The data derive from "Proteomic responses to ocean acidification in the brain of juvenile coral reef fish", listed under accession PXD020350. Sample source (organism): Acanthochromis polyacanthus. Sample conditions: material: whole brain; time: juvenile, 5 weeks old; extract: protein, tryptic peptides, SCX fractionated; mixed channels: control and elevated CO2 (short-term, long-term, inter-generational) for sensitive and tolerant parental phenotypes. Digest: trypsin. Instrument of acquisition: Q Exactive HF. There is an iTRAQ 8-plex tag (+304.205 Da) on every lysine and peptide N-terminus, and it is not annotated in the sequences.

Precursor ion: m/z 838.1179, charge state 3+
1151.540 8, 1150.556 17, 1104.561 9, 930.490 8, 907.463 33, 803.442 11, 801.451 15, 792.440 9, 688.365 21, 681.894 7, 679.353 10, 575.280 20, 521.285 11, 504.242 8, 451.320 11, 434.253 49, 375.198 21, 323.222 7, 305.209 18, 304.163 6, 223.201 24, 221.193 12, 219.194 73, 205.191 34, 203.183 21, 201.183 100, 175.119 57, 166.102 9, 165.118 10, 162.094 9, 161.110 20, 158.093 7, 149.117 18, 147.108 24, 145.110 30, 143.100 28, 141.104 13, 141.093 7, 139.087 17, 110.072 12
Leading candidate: ESGTIDGADKEILAEAER (very high)
Molecular formula: C92[13C]14H178N28[15N]2O39 | Explained intensity: 38% | Protein: Eukaryotic translation initiation factor 5 (A0A3Q1EIR4) | Position in protein: 248-265 | Measured neutral mass: 2511.332 Da
Fragment annotation:
* 158.093 = y1-NH3
* 175.119 = y1
* 304.163 = y2
* 375.198 = y3
* 434.253 = b1
* 504.242 = y4
* 521.285 = b2
* 575.280 = y5
* 679.353 = b4
* 681.894 = y9^2
* 688.365 = y6
* 792.440 = b5
* 801.451 = y7
* 803.442 = y12^2
* 907.463 = b6
* 930.490 = y8
* 1150.556 = b9